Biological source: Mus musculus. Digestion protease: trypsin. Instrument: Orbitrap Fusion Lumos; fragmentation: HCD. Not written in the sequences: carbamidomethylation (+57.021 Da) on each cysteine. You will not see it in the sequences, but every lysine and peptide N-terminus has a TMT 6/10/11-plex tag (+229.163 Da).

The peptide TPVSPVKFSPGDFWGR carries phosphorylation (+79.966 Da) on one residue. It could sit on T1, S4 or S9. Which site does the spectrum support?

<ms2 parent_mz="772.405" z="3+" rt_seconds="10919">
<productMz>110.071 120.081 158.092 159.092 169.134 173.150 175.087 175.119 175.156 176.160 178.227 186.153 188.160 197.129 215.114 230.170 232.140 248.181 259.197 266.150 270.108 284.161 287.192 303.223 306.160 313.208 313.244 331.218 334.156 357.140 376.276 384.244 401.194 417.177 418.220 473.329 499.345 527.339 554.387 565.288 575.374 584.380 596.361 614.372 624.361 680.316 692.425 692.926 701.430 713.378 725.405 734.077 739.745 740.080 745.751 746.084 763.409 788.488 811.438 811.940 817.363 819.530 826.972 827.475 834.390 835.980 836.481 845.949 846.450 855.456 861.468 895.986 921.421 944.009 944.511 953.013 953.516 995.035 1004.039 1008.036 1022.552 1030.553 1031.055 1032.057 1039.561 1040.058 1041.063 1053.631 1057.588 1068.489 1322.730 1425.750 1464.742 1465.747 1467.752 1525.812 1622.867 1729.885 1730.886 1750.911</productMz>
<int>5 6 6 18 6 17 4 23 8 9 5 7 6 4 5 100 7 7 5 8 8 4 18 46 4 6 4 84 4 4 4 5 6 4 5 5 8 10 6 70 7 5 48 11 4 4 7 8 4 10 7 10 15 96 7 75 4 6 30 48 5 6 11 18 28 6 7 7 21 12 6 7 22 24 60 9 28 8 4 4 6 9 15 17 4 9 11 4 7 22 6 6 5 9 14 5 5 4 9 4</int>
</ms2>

With the modification on S4 there is a fit to b1 at 331.218 and b3 at 527.339; with it on T1 there is not. Placement on S4 fits y12²⁺ at 811.438, y8 at 921.421 and y9 at 1068.489; placement on S9 does not. Site: S4. Peptide: TPVS[+79.9663]PVKFSPGDFWGR.

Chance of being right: 99%
Interpreted peaks:
- imm(F), 120.081
- y1-NH3, 158.092
- imm(W), 159.092
- y1, 175.119
- y2-NH3, 215.114
- intact tag, 230.170
- y2, 232.140
- PGD internal, 270.108
- a1, 303.223
- b1, 331.218
- SPGD internal, 357.140
- y3-NH3, 401.194
- PGDF internal, 417.177
- y3, 418.220
- a3, 499.345
- b3, 527.339
- PVK internal, 554.387
- y4, 565.288
- b7-H3PO4²⁺, 575.374
- b4-H3PO4, 596.361
- b7²⁺, 624.361
- y5, 680.316
- b9-H3PO4²⁺, 692.425
- b9-H3PO4²⁺ M+1, 692.926
- y10²⁺, 713.378
- p-H3PO4³⁺, 739.745
- PVKFS internal, 788.488
- y12²⁺, 811.438
- y12²⁺ M+1, 811.940
- y7-NH3, 817.363
- b12-H3PO4²⁺, 826.972
- b12-H3PO4²⁺ M+1, 827.475
- y7, 834.390
- y13-H3PO4²⁺, 845.949
- y8, 921.421
- y15-H3PO4²⁺, 944.009
- y9, 1068.489
- y10, 1425.750
- b12, 1750.911